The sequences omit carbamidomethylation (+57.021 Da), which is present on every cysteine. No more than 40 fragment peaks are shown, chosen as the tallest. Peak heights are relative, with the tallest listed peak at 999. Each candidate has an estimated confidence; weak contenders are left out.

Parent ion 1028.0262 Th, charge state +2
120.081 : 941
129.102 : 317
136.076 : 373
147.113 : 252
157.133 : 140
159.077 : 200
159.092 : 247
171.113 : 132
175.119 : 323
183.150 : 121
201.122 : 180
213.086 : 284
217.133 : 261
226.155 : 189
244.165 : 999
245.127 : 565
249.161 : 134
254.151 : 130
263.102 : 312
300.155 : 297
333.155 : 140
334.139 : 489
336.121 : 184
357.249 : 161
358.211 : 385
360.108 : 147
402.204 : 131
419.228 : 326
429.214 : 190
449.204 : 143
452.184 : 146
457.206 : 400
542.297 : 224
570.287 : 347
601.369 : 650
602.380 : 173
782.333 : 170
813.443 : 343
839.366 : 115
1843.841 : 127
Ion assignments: y1 147.113, y2 244.165, y3 357.249, y5 601.369, y7 813.443, b2 263.102, b3 334.139, b7 782.333, y1-H2O 129.102, y2-H2O 226.155, b4-H2O 429.214, int. TV 201.122, int. PD 213.086, int. PF-CO 217.133, int. PF 245.127, int. N[+0.9840]AI 300.155, int. YGD 336.121, int. PFI 358.211, int. IYGD 449.204, int. PDPF 457.206, int. PDPFI 570.287, imm(F) 120.081, imm(Y) 136.076
Top candidate: FN[+0.9840]AIYGDIFTVPDPFIPK 90%
Mods: deamidation on N2
Formula: C101H143N19O27
Calculated monoisotopic mass: 2054.0401 Da
Precursor error: -1.1 ppm
Share of listed intensity explained: 74%
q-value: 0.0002
Protein match: Tryptophan--tRNA ligase (trpS, B4F0B6)
Position in protein: 172-189
Organism: Proteus mirabilis

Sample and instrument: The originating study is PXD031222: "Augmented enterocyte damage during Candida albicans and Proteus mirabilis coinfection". Organisms in this study: Candida albicans and Proteus mirabilis HI4320. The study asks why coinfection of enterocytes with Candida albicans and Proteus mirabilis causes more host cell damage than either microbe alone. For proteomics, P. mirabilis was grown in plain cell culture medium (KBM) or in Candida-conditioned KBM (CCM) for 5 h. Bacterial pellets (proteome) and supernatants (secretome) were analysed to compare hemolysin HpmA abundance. The sample: strain: HI4320; medium: KBM cell culture medium; treatment: none (unconditioned medium); time: 5 h. Proteins were proteolysed with trypsin. The mass spectrometer used for acquisition was Q Exactive HF.